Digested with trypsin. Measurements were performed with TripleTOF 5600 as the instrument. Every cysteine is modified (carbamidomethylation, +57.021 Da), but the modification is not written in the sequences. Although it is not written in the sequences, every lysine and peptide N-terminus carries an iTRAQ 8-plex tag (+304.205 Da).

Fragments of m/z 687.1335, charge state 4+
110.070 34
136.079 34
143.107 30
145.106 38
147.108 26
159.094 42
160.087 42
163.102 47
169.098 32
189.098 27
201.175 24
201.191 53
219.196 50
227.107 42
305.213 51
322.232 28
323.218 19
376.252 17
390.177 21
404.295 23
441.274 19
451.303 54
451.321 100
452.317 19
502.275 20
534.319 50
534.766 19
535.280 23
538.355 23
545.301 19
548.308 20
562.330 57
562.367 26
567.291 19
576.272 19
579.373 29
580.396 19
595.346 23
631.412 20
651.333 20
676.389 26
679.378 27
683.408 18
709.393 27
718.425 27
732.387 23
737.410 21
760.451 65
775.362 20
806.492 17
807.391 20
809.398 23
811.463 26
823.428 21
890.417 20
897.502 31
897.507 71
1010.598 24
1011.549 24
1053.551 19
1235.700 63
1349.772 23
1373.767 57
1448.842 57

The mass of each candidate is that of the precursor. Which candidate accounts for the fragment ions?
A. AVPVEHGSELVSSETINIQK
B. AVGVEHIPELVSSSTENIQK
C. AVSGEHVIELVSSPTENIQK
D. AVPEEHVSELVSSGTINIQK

Choice B, AVGVEHIPELVSSSTENIQK. b and y ions matched: 4 for A, 10 for B, 4 for C and 4 for D.

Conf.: secure
Peak labels:
451.321	y1
897.507	b6
760.451	b5
1448.842	b11
305.213	cleaved tag
110.070	imm(H)
579.373	y2
1010.598	b7
1349.772	b10
631.412	b4
376.252	b1
806.492	y4